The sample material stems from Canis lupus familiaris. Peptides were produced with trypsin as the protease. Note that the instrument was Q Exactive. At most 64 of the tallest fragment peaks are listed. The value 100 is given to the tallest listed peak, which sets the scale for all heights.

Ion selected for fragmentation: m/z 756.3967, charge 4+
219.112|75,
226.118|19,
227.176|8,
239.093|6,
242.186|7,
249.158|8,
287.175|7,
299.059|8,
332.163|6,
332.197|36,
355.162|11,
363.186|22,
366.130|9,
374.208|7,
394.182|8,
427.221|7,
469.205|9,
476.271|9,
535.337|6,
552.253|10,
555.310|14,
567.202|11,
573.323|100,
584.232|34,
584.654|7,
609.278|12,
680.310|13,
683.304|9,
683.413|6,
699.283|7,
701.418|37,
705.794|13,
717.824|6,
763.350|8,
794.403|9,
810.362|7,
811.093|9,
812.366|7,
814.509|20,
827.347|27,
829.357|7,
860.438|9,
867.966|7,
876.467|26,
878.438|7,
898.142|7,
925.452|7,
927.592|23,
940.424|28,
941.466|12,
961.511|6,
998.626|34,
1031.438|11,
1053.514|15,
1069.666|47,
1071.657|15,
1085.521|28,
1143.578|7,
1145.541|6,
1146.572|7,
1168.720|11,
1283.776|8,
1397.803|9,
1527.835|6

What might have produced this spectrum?
AFLLM[Oxidation]ASQHQQPQENDVAALLKPISEK
Confidence: 0.99

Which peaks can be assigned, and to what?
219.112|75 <b2>,
226.118|19 <internal QP>,
227.176|8 <internal LL>,
239.093|6 <?>,
242.186|7 <internal LK>,
249.158|8 <?>,
287.175|7 <?>,
299.059|8 <?>,
332.163|6 <internal LM[Oxidation]A>,
332.197|36 <b3>,
355.162|11 <internal PQE>,
363.186|22 <y3>,
366.130|9 <?>,
374.208|7 <internal LLM[Oxidation]>,
394.182|8 <internal QHQ>,
427.221|7 <internal PISE>,
469.205|9 <internal PQEN>,
476.271|9 <y4>,
535.337|6 <y10^2>,
552.253|10 <?>,
555.310|14 <y5-H2O>,
567.202|11 <?>,
573.323|100 <y5>,
584.232|34 <internal PQEND>,
584.654|7 <y16^3>,
609.278|12 <?>,
680.310|13 <?>,
683.304|9 <internal PQENDV>,
683.413|6 <y6-H2O>,
699.283|7 <?>,
701.418|37 <y6>,
705.794|13 <?>,
717.824|6 <?>,
763.350|8 <?>,
794.403|9 <?>,
810.362|7 <?>,
811.093|9 <y22^3>,
812.366|7 <?>,
814.509|20 <y7>,
827.347|27 <?>,
829.357|7 <?>,
860.438|9 <b8-H2O>,
867.966|7 <y16-NH3^2>,
876.467|26 <y16^2>,
878.438|7 <b8>,
898.142|7 <?>,
925.452|7 <?>,
927.592|23 <y8>,
940.424|28 <?>,
941.466|12 <?>,
961.511|6 <?>,
998.626|34 <y9>,
1031.438|11 <?>,
1053.514|15 <?>,
1069.666|47 <y10>,
1071.657|15 <?>,
1085.521|28 <?>,
1143.578|7 <b10>,
1145.541|6 <?>,
1146.572|7 <?>,
1168.720|11 <y11>,
1283.776|8 <y12>,
1397.803|9 <y13>,
1527.835|6 <?>

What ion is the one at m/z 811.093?
m/z 811.093 represents y22^3, namely the last 22 residues (ASQHQQPQENDVAALLKPISEK), charge 3+.

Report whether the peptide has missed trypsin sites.
It has none.

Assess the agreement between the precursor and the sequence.
The expected m/z is 756.3971, making the error -0.5 ppm.